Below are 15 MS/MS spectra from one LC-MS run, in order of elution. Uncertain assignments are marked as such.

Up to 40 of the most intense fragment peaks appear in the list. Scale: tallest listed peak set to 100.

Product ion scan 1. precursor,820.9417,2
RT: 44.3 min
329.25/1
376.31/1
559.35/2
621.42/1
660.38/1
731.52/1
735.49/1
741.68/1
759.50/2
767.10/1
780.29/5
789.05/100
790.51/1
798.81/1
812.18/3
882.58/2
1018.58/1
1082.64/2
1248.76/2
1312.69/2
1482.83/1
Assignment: (+229.16)-VTETVM(+15.99)NGGMK(+229.16) - strong, 90%
Modifications: a TMT 6/10/11-plex tag on the N-terminus, oxidation on M6 and a TMT 6/10/11-plex tag on K11 | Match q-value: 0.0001
Ion assignments: 376.31: y1, 621.42: y4, 1312.69: y10, 329.25: b1, 559.35: b3, 660.38: b4, 759.50: b5, 812.18: precursor-H2O++

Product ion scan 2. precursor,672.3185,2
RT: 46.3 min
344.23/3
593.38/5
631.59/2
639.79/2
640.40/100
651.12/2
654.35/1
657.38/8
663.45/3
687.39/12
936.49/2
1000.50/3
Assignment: (+229.16)-NPMDFSTM(+15.99)R - strong, 90%
Modifications: a TMT 6/10/11-plex tag on the N-terminus and oxidation on M8 | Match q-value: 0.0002
Ion assignments: 657.38: y5, 1000.50: y8, 344.23: b1, 687.39: b4, 640.40: y5-NH3, 663.45: precursor-H2O++

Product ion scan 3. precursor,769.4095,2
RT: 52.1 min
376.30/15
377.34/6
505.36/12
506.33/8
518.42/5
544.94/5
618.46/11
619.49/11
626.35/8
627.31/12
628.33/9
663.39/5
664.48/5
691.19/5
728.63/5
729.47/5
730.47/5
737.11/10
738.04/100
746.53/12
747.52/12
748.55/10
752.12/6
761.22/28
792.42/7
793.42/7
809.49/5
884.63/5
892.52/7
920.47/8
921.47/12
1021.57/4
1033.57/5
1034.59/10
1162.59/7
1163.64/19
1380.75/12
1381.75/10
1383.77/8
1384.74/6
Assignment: (+229.16)-SWC(+57.02)QELEK(+229.16) - strong, 90%
Modifications: a TMT 6/10/11-plex tag on the N-terminus, carbamidomethylation on C3 and a TMT 6/10/11-plex tag on K8
Ion assignments: 376.30: y1, 505.36: y2, 618.46: y3, 747.52: y4, 518.42: y6++, 663.39: b3, 920.47: b5, 1033.57: b6, 1162.59: b7, 729.47: y4-H2O, 892.52: a5, 761.22: precursor-NH3++

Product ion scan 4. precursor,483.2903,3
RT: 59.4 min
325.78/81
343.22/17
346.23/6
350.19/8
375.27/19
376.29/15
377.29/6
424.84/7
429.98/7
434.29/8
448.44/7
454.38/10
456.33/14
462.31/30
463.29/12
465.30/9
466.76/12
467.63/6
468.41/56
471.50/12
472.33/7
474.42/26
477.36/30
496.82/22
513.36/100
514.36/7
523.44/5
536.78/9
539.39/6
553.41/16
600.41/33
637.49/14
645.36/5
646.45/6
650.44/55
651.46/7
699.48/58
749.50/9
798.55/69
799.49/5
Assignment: (+229.16)-DVGVVVHGLPAR - very strong, 99%
Modifications: a TMT 6/10/11-plex tag on the N-terminus | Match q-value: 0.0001
Ion assignments: 343.22: y3, 456.33: y4, 513.36: y5, 650.44: y6, 325.78: y6++, 749.50: y7, 375.27: y7++, 424.84: y8++, 474.42: y9++, 600.41: b4, 699.48: b5, 798.55: b6, 468.41: b7++, 496.82: b8++, 553.41: b9++, 637.49: b11++, 477.36: precursor-H2O+++, 514.36: y5 13C, 651.46: y6 13C, 799.49: b6 13C

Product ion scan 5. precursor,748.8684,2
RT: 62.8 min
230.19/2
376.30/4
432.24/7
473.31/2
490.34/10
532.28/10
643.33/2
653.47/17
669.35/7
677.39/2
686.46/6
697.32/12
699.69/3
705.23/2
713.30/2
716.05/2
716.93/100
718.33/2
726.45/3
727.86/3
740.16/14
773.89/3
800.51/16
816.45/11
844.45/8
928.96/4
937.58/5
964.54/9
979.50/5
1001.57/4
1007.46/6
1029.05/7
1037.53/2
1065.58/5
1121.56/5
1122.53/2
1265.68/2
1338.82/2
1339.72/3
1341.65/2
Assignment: (+229.16)-M(+15.99)SEIMIDAEGR - very weak, 35%; else (+229.16)-MSEIM(+15.99)IDAEGR - very weak, 20%
These differ only in where the modification sits.
Ion assignments for the leading candidate: 432.24: y4, 1065.58: b7, 1265.68: b9, 643.33: y6-NH3, 740.16: precursor-H2O++

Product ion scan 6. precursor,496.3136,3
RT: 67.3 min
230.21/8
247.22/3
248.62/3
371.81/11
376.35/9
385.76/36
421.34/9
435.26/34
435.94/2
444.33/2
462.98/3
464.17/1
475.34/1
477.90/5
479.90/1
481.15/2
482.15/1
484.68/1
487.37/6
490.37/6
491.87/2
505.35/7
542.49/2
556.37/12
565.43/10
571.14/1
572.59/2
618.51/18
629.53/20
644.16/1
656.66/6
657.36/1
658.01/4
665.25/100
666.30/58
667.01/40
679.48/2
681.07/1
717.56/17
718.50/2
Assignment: (+229.16)-LAVADAVIEK(+229.16) - very strong, 99%
Modifications: a TMT 6/10/11-plex tag on the N-terminus and a TMT 6/10/11-plex tag on K10 | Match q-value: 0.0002
Ion assignments: 376.35: y1, 505.35: y2, 618.51: y3, 717.56: y4, 385.76: b6++, 435.26: b7++, 491.87: b8++, 556.37: b9++, 487.37: y2-H2O, 718.50: y4 13C

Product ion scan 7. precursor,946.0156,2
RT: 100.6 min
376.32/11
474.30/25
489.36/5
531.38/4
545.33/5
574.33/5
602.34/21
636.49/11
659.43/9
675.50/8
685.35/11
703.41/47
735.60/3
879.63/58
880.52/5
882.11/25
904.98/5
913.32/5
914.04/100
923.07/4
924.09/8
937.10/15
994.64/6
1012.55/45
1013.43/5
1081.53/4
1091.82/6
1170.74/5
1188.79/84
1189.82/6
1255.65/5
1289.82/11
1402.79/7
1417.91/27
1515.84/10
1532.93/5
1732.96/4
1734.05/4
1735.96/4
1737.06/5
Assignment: (+229.16)-EDGATPPDGSVFIK(+229.16) - very strong, 99%
Modifications: a TMT 6/10/11-plex tag on the N-terminus and a TMT 6/10/11-plex tag on K14 | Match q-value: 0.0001
Ion assignments: 376.32: y1, 489.36: y2, 636.49: y3, 735.60: y4, 879.63: y6, 994.64: y7, 1091.82: y8, 1188.79: y9, 1289.82: y10, 1417.91: y12, 1532.93: y13, 474.30: b2, 531.38: b3, 602.34: b4, 703.41: b5, 1012.55: b8, 1255.65: b11, 1402.79: b12, 1515.84: b13, 1170.74: y9-H2O, 685.35: b5-H2O, 574.33: a4, 675.50: a5, 937.10: precursor-H2O++, 1013.43: b8 13C, 1189.82: y9 13C

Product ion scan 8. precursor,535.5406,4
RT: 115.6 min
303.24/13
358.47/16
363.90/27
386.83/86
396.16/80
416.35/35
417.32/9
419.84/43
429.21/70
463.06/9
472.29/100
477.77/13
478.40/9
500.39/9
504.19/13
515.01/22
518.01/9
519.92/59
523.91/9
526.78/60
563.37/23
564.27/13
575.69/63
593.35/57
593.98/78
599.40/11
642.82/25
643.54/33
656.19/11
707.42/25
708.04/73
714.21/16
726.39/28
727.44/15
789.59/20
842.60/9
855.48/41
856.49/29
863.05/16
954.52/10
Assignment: (+229.16)-LLPHMHNIVEYM(+15.99)LQR - very strong, 99%
Modifications: a TMT 6/10/11-plex tag on the N-terminus and oxidation on M12 | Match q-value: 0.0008
Ion assignments: 303.24: y2, 416.35: y3, 563.37: y4, 726.39: y5, 363.90: y5++, 855.48: y6, 954.52: y7, 477.77: y7++, 842.60: y13++, 358.47: b7+++, 593.35: b8++, 396.16: b8+++, 642.82: b9++, 429.21: b9+++, 707.42: b10++, 472.29: b10+++, 526.78: b11+++, 575.69: b12+++, 417.32: y3 13C, 727.44: y5 13C, 856.49: y6 13C

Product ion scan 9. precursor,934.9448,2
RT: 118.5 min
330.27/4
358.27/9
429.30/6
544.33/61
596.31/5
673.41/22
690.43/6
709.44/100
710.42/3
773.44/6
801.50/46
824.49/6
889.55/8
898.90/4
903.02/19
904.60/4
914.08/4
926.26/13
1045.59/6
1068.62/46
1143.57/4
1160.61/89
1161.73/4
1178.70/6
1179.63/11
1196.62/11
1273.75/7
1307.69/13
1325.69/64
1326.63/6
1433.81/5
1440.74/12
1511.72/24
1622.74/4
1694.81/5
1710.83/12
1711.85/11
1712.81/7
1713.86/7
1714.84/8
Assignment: (+229.16)-QADEQPFDLC(+57.02)FGGR - very strong, 99%
Modifications: a TMT 6/10/11-plex tag on the N-terminus and carbamidomethylation on C10 | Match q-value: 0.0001
Ion assignments: 596.31: y5, 709.44: y6, 824.49: y7, 1068.62: y9, 1196.62: y10, 1325.69: y11, 1440.74: y12, 1511.72: y13, 358.27: b1, 429.30: b2, 544.33: b3, 673.41: b4, 801.50: b5, 1045.59: b7, 1160.61: b8, 1273.75: b9, 1433.81: b10, 1694.81: b13, 1178.70: y10-H2O, 1179.63: y10-NH3, 1307.69: y11-H2O, 1143.57: b8-NH3, 330.27: a1, 773.44: a5, 926.26: precursor-H2O++, 710.42: y6 13C, 1161.73: b8 13C, 1326.63: y11 13C

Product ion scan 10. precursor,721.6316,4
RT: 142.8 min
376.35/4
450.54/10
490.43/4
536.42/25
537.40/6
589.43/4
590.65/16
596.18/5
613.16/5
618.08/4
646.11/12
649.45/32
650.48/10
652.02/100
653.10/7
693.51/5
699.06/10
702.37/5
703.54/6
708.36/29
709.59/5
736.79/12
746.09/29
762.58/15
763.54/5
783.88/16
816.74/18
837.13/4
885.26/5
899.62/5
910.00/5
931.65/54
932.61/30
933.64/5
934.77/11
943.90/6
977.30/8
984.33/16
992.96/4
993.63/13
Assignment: (+229.16)-FLVNLDPSHC(+57.02)SNNGTVHLIC(+57.02)K(+229.16) - very strong, 99%
Modifications: a TMT 6/10/11-plex tag on the N-terminus, carbamidomethylation on C10, carbamidomethylation on C20 and a TMT 6/10/11-plex tag on K21 | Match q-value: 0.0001
Ion assignments: 376.35: y1, 536.42: y2, 649.45: y3, 762.58: y4, 899.62: y5, 450.54: y5++, 736.79: y11++, 885.26: y13++, 590.65: y13+++, 977.30: y15++, 652.02: y15+++, 490.43: b2, 589.43: b3, 703.54: b4, 931.65: b6, 708.36: b17+++, 746.09: b18+++, 783.88: b19+++, 934.77: b15-H2O++, 984.33: b16-H2O++, 816.74: y12++ or b5, 537.40: y2 13C, 650.48: y3 13C, 763.54: y4 13C, 932.61: b6 13C

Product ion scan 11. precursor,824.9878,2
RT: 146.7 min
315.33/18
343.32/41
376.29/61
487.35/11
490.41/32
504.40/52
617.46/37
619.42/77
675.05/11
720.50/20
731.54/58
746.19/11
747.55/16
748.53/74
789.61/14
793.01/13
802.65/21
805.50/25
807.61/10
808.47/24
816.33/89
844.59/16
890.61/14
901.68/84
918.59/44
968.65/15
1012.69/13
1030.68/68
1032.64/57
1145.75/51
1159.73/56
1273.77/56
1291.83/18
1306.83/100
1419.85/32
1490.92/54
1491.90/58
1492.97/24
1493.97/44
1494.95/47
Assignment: (+229.16)-LFEEGLNIQK(+229.16) - very strong, 99%
Modifications: a TMT 6/10/11-plex tag on the N-terminus and a TMT 6/10/11-plex tag on K10 | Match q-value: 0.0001
Ion assignments: 376.29: y1, 504.40: y2, 617.46: y3, 731.54: y4, 844.59: y5, 901.68: y6, 1030.68: y7, 1159.73: y8, 1306.83: y9, 343.32: b1, 490.41: b2, 619.42: b3, 748.53: b4, 805.50: b5, 918.59: b6, 1032.64: b7, 1145.75: b8, 1273.77: b9, 487.35: y2-NH3, 1012.69: y7-H2O, 315.33: a1, 720.50: a4, 890.61: a6, 816.33: precursor-H2O++

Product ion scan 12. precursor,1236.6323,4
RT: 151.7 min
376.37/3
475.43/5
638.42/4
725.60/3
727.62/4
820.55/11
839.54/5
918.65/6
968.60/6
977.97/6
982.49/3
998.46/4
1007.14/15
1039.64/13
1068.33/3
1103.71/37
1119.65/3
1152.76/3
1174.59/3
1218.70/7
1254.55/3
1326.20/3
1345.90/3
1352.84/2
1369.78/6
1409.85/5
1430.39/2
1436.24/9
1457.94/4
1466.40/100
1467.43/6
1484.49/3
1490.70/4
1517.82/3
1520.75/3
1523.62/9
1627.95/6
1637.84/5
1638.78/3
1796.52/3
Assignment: (+229.16)-K(+229.16)QPPGSEEAAGEPVQNGAPEEEQLPPESSYSLLAENSYVK(+229.16) - strong, 90%
Modifications: a TMT 6/10/11-plex tag on the N-terminus, a TMT 6/10/11-plex tag on K1 and a TMT 6/10/11-plex tag on K40 | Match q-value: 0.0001
Ion assignments: 376.37: y1, 475.43: y2, 638.42: y3, 725.60: y4, 839.54: y5, 968.60: y6, 1039.64: y7, 1152.76: y8, 1352.84: y10, 1007.14: y16++, 1369.78: y22++, 1490.70: y25++, 727.62: b10++, 820.55: b12++, 918.65: b14++, 982.49: b15++, 1068.33: b17++, 1103.71: b18++, 1345.90: b22++, 1409.85: b23++, 1466.40: b24++, 1627.95: b27++, 1796.52: b30++

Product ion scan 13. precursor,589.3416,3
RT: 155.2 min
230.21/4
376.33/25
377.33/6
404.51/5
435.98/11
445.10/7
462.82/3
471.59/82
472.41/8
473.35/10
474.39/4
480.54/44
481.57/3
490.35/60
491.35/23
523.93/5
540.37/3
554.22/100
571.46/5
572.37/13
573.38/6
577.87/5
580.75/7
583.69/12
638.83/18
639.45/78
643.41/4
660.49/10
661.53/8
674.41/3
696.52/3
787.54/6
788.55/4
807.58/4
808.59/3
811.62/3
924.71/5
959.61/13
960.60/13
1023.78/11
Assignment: (+229.16)-ESDIITAFAVNK(+229.16) - very strong, 99%
Modifications: a TMT 6/10/11-plex tag on the N-terminus and a TMT 6/10/11-plex tag on K12 | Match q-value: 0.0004
Ion assignments: 376.33: y1, 490.35: y2, 660.49: y4, 807.58: y5, 404.51: y5++, 674.41: b4, 787.54: b5, 959.61: b7, 480.54: b7++, 554.22: b8++, 638.83: b10++, 473.35: y2-NH3, 571.46: y3-H2O, 572.37: y3-NH3, 643.41: y4-NH3, 435.98: b6-H2O++, 471.59: b7-H2O++, 583.69: precursor-H2O+++, 377.33: y1 13C, 474.39: y2-NH3 13C, 491.35: y2 13C, 573.38: y3-NH3 13C

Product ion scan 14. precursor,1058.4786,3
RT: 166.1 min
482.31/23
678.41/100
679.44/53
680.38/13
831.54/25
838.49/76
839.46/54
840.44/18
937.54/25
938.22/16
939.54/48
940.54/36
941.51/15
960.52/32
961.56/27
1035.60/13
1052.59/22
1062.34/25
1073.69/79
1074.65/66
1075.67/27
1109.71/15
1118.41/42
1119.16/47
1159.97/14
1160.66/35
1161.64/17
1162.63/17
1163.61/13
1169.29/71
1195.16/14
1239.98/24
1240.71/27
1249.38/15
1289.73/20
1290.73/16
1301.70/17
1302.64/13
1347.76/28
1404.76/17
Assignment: (+229.16)-MNENLEISENSDDC(+57.02)QILTC(+57.02)PVC(+57.02)FR - strong, 90%
Modifications: a TMT 6/10/11-plex tag on the N-terminus, carbamidomethylation on C14, carbamidomethylation on C19 and carbamidomethylation on C22 | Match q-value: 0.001
Ion assignments: 482.31: y3, 678.41: y5, 838.49: y6, 939.54: y7, 1052.59: y8, 831.54: b5, 960.52: b6, 1073.69: b7, 1160.66: b8, 1289.73: b9, 1118.41: b17++, 1035.60: y8-NH3, 679.44: y5 13C, 940.54: y7 13C, 1074.65: b7 13C, 1161.64: b8 13C, 1290.73: b9 13C

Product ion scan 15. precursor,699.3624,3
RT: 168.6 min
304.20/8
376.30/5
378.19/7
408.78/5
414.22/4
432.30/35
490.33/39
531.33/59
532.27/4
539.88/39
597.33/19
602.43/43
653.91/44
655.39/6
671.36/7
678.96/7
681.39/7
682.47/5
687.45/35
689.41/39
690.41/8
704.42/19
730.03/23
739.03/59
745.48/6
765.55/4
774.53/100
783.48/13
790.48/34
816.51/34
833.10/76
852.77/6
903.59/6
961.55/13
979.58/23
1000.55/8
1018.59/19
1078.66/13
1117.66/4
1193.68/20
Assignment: (+229.16)-ASIDEAYVDLTSAVQER - very strong, 99%
Modifications: a TMT 6/10/11-plex tag on the N-terminus | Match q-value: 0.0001
Ion assignments: 304.20: y2, 432.30: y3, 531.33: y4, 602.43: y5, 689.41: y6, 790.48: y7, 903.59: y8, 1018.59: y9, 1117.66: y10, 745.48: b5, 816.51: b6, 408.78: b6++, 979.58: b7, 490.33: b7++, 1078.66: b8, 539.88: b8++, 1193.68: b9, 597.33: b9++, 653.91: b10++, 704.42: b11++, 783.48: b13++, 833.10: b14++, 414.22: y3-H2O, 671.36: y6-H2O, 1000.55: y9-H2O, 739.03: b12-H2O++, 774.53: b13-H2O++, 961.55: b7-H2O or b16++, 532.27: y4 13C, 690.41: y6 13C

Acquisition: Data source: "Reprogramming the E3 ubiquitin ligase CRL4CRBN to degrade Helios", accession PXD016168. The sample comes from Homo sapiens. The protein sample was treated with trypsin for digestion. Fragment spectra were generated by CID and measured on Orbitrap Fusion Lumos. Fragment masses are of low resolution, good to about 0.5 m/z.